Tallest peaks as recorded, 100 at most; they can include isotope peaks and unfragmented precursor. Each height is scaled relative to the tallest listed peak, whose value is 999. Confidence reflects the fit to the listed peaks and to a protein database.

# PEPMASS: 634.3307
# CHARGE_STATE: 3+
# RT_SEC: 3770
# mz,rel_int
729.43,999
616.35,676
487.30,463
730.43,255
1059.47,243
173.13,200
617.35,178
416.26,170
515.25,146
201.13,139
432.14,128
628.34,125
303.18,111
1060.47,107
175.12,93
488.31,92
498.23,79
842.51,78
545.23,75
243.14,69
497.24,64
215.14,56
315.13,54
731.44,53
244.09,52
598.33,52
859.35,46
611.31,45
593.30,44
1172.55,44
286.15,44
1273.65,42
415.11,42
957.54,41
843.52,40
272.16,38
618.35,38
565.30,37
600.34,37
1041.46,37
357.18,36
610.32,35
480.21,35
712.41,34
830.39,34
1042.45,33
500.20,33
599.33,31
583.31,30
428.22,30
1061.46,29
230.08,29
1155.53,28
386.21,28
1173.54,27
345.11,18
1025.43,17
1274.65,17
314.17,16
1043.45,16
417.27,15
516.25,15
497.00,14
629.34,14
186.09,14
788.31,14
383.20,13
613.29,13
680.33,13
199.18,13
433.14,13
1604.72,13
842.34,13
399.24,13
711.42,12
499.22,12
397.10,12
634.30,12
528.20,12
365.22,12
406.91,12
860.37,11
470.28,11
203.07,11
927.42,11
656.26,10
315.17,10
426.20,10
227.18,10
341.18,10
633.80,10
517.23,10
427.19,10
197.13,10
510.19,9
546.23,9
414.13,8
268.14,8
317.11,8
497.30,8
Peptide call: SLANEISDNDILEALQR
Estimated confidence: near certain
Monoisotopic mass: 1899.9538 Da
Protein match: Coiled-coil domain-containing protein 27 (CCDC27, Q2M243)
Organism: Homo sapiens
Measured neutral mass: 1899.970 Da
Residues the ladder does not order: S1-L2, S7-D8
Identified fragments:
173.13 → a2+
175.12 → y1+
186.09 → internal-AN
199.18 → internal-IL-CO
201.13 → b2+
203.07 → internal-SD
215.14 → internal-EI-CO
227.18 → internal-IL
230.08 → internal-DN
243.14 → internal-EI
244.09 → internal-NE
272.16 → b3+
286.15 → y2-NH3+
303.18 → y2+
314.17 → internal-LEA
315.13 → internal-ANE
317.11 → internal-SDN
345.11 → internal-DND
357.18 → internal-NEI
365.22 → y6++
386.21 → b4+
399.24 → y3-NH3+
416.26 → y3+
417.27 → y3+ M+1
428.22 → internal-LANE
432.14 → internal-SDND
470.28 → y4-NH3+
487.30 → y4+
488.31 → y4+ M+1
497.24 → b5-H2O+
498.23 → b5-NH3+
515.25 → b5+
516.25 → b5+ M+1
598.33 → y5-H2O+
599.33 → y5-H2O+ M+1
600.34 → a6+
610.32 → b6-H2O+
611.31 → b6-NH3+
616.35 → y5+
617.35 → y5+ M+1
618.35 → y5+ M+2
628.34 → b6+
629.34 → b6+ M+1
711.42 → y6-H2O+
712.41 → y6-NH3+
729.43 → y6+
730.43 → y6+ M+1
731.44 → y6+ M+2
830.39 → b8+
842.51 → y7+
843.52 → y7+ M+1
957.54 → y8+
1041.46 → b10-H2O+
1059.47 → b10+
1060.47 → b10+ M+1
1061.46 → b10+ M+2
1155.53 → b11-NH3+
1172.55 → b11+
1273.65 → y11+
1274.65 → y11+ M+1

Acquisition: This one is from Homo sapiens. Digestion was done with trypsin. Fragmentation type: HCD.